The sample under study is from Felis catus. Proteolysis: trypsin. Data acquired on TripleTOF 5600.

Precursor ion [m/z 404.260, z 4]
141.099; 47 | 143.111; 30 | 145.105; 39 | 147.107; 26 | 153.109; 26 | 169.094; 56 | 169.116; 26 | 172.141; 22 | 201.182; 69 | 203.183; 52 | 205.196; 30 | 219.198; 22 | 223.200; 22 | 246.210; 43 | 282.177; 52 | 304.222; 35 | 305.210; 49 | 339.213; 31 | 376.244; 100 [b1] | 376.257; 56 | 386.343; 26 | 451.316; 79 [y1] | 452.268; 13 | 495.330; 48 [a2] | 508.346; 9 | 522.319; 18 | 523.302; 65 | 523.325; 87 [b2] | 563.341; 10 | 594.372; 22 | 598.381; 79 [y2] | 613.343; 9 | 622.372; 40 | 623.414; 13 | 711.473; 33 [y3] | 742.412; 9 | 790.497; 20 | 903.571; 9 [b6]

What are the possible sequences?
* (itraq8)-AFVPAILFK(itraq8), probability 99%

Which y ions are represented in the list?
y1, y2 and y3.

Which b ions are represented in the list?
b1, b2 and b6.

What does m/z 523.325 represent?
m/z 523.325 is b2: the first 2 residues (AF), charge 1+.

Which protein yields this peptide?
MIF4G domain-containing protein (UPF2, A0ABI7Y175), residues 511 to 519.